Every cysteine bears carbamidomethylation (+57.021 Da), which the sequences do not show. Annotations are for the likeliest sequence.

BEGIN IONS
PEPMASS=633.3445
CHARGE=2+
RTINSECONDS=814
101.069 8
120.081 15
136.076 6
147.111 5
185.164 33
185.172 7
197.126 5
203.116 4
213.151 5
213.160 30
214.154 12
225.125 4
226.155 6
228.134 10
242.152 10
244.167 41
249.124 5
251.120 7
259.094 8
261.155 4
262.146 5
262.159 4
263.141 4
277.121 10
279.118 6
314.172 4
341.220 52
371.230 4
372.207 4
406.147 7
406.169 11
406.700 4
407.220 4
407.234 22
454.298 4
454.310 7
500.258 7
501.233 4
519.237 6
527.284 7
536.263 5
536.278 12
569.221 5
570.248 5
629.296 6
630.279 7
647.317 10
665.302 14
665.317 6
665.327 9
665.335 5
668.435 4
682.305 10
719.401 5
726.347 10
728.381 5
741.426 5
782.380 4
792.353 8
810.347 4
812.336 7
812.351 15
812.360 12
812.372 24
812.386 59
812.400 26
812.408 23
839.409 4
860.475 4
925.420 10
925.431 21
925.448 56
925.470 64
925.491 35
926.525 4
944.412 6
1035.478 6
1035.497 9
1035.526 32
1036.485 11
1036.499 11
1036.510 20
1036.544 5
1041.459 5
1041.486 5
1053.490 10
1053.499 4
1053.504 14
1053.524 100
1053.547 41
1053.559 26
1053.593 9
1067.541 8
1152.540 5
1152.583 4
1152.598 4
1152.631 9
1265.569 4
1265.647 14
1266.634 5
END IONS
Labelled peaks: 147.11 -> y1+ +K | 244.17 -> y2+ +P | 407.23 -> y3+ +Y | 536.28 -> y4+ +E | 665.32 -> y5+ +E | 812.39 -> y6+ +F | 406.70 -> y6++ | 925.47 -> y7+ +L | 1053.52 -> y8+ +Q | 1152.60 -> y9+ +V | 213.16 -> b2+ +IV | 341.22 -> b3+ +Q | 226.16 -> y2-H2O+ | 1035.53 -> y8-H2O+ | 1036.50 -> y8-NH3+ | 185.16 -> a2+ | 120.08 -> immonium F | 136.08 -> immonium Y
Peptide call: IVQLFEEYPK (high, 99%)
Formula: C61H92N12O17
Calculated monoisotopic mass: 1264.6703 Da
Mass error: +3.2 ppm
Explained intensity: 40%
Bond coverage: 9 of 9

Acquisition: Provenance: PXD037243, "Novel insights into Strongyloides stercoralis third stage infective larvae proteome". Species sampled: Strongyloides stercoralis. The study characterises the proteome of Strongyloides stercoralis infective third-stage larvae (iL3) cultured from the stool of an infected person. Identified proteins were annotated by GO and InterPro terms and screened for low homology and predicted B-cell epitopes to propose serodiagnostic candidates. There is no comparison between conditions. 10,000 iL3 lysed in RapiGest/TEAB with sonication; reduced (TCEP), alkylated (iodoacetamide), trypsin-digested, C18 cleanup. Micro-LC (Halo C18) and nano-LC (PepMap C18) with TripleTOF 5600+ DDA; searched with ProteinPilot/Mascot against S. stercoralis UniProt. Enzymatic digestion was performed using trypsin. Instrument for these spectra: TripleTOF 5600.